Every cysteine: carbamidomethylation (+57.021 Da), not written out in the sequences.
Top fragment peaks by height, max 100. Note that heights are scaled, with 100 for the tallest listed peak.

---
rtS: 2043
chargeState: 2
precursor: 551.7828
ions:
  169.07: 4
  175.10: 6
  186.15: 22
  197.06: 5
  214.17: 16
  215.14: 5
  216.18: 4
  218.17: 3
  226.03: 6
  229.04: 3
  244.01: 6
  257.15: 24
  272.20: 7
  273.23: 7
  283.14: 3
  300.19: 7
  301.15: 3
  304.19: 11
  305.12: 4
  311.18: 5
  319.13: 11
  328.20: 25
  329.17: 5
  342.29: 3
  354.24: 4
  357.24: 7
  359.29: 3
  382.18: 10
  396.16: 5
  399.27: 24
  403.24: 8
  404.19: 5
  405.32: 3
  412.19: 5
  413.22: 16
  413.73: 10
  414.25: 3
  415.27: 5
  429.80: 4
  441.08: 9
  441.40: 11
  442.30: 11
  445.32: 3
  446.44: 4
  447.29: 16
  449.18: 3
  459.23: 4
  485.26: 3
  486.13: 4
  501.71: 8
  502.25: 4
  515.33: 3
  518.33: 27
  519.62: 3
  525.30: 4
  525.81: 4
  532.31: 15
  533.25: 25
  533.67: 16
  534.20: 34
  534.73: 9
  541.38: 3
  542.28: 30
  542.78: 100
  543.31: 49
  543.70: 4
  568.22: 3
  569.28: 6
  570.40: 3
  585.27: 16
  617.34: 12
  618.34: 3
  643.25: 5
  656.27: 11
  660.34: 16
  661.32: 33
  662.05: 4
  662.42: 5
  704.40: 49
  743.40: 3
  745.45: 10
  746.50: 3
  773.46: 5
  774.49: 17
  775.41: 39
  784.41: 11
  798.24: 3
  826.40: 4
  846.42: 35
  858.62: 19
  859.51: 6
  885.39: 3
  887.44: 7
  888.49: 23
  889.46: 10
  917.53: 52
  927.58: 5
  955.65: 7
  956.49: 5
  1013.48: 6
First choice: GQAAAWAQTAK (99%)
Modified residues: none
Intensity explained: 43%
Cleavages seen: 9 of 10
Source protein: LOV domain-containing protein (AB1Y20_009768, A0AB34K2J2)
Species: Prymnesium parvum
Precursor neutral mass: 1101.551 Da
Order not fixed by the main ion series: G1-Q2
Peak annotations:
218.17,y(2)
319.13,y(3)
447.29,y(4)
518.33,y(5)
704.40,y(6)
775.41,y(7)
846.42,y(8)
917.53,y(9)
186.15,b(2)
257.15,b(3)
328.20,b(4)
399.27,b(5)
585.27,b(6)
656.27,b(7)
784.41,b(8)
885.39,b(9)
956.49,b(10)
169.07,b(2)-NH3
311.18,b(4)-NH3
382.18,b(5)-NH3
568.22,b(6)-NH3
300.19,a(4)
542.78,parent-H2O^2

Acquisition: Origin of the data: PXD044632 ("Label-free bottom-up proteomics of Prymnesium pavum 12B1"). The sample was taken from Prymnesium parvum. Conditions of this sample: strain: 12B1; material: lyophilized cell pellet; extract: tryptic peptides (urea/SDS lysate). Protease: trypsin. Which instrument and fragmentation? Orbitrap Fusion and CID. Fragments were measured at unit resolution, so match them within 0.5 m/z.